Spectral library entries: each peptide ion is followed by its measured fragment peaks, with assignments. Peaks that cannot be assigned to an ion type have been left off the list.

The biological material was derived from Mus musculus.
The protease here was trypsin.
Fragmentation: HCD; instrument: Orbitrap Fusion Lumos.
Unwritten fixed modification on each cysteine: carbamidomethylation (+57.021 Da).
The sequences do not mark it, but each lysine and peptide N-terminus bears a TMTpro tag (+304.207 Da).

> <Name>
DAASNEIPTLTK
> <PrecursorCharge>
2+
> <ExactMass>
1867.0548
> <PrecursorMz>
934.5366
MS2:
863.553|100 = y5
892.433|84 = b6
1005.516|41 = b7
451.320|29 = y1
420.241|26 = b1
552.368|20 = y2
562.318|17 = b3
305.214|16 = tag ion
763.389|14 = b5
665.453|11 = y3
649.349|11 = b4
491.279|10 = b2
864.437|10 = a6
977.528|9 = a7
463.284|7 = a2
976.633|7 = y6
874.423|7 = b6-H2O
END
Confidence in the match: 99%

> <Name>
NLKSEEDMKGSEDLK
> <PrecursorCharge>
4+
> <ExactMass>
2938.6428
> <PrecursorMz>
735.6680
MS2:
564.404|100 = y2
712.899|74 = b7 2+
451.320|61 = y1
952.533|54 = y6
758.438|52 = y8 2+
305.215|45 = tag ion
792.759|44 = b13 3+
419.257|35 = b1
731.414|25 = prec-NH3 4+
482.825|25 = b3 2+
679.432|25 = y3
895.502|19 = y5
590.863|19 = b5 2+
532.343|16 = b2
1188.633|15 = b13 2+
655.385|15 = b6 2+
988.509|14 = y12 2+
778.422|14 = b8 2+
END
Confidence in the match: 99%